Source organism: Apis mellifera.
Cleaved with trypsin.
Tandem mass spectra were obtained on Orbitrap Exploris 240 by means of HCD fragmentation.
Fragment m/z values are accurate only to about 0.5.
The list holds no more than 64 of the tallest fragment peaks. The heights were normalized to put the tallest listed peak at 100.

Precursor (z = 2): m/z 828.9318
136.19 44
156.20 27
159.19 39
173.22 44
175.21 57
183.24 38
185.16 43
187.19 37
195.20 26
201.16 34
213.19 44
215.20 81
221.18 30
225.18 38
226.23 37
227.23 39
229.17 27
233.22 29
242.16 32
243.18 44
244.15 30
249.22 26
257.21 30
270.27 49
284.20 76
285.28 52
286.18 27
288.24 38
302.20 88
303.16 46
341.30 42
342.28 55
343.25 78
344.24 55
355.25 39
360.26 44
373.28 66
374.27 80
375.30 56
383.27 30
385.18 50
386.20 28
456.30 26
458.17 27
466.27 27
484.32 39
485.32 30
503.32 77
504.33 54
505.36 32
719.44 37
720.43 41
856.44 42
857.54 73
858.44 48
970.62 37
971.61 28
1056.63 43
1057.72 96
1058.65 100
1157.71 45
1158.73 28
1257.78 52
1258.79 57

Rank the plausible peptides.
VDSVTVSLHTDLQSR
Assignment confidence: 99%
Lower-ranked matches: none

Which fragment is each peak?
[(302.20, "b3"), (215.20, "b2"), (503.32, "y4"), (284.20, "b3-H2O"), (175.21, "y1"), (1056.63, "y9"), (856.44, "y7"), (484.32, "b5-H2O"), (719.44, "y6"), (187.19, "a2"), (383.27, "b4-H2O")]